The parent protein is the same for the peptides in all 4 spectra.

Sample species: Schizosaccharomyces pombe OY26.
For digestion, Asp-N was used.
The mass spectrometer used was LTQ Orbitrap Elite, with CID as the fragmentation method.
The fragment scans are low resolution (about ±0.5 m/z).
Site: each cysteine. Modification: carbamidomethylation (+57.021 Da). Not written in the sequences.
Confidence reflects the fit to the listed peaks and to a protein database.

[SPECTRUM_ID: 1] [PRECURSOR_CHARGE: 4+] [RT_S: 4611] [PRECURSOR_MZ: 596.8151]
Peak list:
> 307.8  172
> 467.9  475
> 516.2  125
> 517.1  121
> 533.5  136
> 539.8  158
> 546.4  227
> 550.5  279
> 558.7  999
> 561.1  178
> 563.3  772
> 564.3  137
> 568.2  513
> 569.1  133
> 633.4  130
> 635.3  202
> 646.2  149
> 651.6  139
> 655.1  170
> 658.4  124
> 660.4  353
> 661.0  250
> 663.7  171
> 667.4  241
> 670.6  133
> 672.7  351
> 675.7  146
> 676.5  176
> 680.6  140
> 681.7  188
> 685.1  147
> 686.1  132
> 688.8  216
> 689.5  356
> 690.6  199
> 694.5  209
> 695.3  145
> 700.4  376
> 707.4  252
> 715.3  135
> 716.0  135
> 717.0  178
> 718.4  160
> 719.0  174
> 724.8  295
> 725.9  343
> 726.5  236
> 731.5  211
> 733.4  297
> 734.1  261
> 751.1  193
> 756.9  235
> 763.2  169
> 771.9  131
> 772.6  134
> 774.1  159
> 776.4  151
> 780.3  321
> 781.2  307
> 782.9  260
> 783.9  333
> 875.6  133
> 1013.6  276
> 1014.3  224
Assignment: DATGPKHINMEISRAQFEKLV (99%)
What each peak is: 467.9 b9²⁺; 533.5 b10²⁺; 635.3 y5; 660.4 y11²⁺; 707.4 b7; 725.9 y12²⁺; 782.9 y13²⁺; 875.6 b16²⁺; 1013.6 b18²⁺

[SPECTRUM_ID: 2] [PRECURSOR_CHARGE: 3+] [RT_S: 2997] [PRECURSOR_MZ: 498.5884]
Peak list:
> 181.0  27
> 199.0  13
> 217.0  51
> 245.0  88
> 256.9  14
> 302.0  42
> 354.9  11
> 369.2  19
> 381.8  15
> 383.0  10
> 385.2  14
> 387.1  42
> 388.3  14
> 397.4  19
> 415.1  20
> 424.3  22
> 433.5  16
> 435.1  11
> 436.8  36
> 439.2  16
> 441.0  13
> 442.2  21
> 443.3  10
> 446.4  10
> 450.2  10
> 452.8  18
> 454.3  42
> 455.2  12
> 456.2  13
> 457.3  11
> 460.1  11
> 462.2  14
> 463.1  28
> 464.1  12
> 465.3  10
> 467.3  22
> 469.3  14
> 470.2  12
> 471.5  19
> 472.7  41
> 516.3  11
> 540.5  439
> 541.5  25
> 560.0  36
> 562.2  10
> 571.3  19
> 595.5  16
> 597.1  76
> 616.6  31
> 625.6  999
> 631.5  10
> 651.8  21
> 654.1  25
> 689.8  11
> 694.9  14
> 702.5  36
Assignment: DEGITSEDMKKKI (99%)
What each peak is: 217.0 a2; 245.0 b2; 302.0 b3; 415.1 b4; 424.3 b8²⁺; 540.5 y9²⁺; 597.1 y10²⁺; 625.6 y11²⁺

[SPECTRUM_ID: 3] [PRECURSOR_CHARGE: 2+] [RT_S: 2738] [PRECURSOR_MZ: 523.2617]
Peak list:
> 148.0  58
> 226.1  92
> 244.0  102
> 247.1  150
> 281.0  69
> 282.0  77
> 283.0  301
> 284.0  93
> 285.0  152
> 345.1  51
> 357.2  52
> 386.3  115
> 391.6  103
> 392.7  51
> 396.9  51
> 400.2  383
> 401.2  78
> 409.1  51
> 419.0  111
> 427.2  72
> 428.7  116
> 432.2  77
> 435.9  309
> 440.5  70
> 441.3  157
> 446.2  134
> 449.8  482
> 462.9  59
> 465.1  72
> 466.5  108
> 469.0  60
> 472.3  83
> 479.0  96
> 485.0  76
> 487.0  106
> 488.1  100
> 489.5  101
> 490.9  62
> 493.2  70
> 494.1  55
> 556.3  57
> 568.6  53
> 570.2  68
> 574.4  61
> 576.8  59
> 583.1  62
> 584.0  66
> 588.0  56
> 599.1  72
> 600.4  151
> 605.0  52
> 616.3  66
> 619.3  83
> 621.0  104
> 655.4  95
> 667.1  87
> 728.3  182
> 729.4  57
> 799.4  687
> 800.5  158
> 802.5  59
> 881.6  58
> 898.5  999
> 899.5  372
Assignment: DKLDQQAVE (99%)
What each peak is: 148.0 y1; 226.1 b2-H2O; 244.0 b2; 247.1 y2; 357.2 b3; 400.2 b7²⁺; 446.2 y4; 449.8 b8²⁺; 472.3 b4; 556.3 y5-H2O; 574.4 y5; 728.3 b6; 729.4 b6 iso1; 799.4 b7; 800.5 b7 iso1; 802.5 y7; 898.5 b8; 899.5 b8 iso1

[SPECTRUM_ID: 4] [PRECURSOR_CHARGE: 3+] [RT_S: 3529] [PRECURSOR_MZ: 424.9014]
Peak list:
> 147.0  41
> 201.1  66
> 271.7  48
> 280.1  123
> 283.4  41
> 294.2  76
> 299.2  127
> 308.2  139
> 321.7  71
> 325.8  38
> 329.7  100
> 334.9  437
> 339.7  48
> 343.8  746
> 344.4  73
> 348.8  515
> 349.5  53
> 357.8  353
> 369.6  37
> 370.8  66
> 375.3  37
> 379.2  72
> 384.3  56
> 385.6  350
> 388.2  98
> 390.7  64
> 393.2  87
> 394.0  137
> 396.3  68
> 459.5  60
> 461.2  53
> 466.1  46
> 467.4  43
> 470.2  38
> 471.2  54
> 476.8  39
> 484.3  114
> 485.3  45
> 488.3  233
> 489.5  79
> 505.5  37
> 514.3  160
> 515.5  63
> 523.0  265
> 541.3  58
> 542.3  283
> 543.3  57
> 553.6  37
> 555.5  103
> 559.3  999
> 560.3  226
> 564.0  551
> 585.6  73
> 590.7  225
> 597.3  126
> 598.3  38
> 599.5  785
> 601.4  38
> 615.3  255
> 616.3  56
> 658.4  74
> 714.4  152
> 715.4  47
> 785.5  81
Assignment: DLRETVAKVNAG (99%)
What each peak is: 147.0 y2; 280.1 y6²⁺; 308.2 b5²⁺; 329.7 y7²⁺; 348.8 b6-H2O²⁺ or y10³⁺; 357.8 b6²⁺; 393.2 b7²⁺; 471.2 y5-NH3; 488.3 y5; 489.5 y5 iso1; 514.3 b4; 515.5 b4 iso1; 523.0 y10²⁺; 542.3 y6-NH3; 543.3 y6-NH3 iso1; 559.3 y6; 560.3 y6 iso1; 564.0 b10²⁺; 597.3 b5-H2O; 599.5 b11²⁺; 615.3 b5; 616.3 b5 iso1; 658.4 y7; 714.4 b6; 715.4 b6 iso1; 785.5 b7

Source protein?
Iron-sulfur cluster biogenesis chaperone, mitochondrial (ssc1, P22774).

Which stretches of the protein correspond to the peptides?
DATGPKHINMEISRAQFEKLV (332-352), DKLDQQAVE (598-606), DLRETVAKVNAG (614-625), DEGITSEDMKKKI (626-638).

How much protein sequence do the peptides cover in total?
Coverage by residue: 55 of 674 (8%).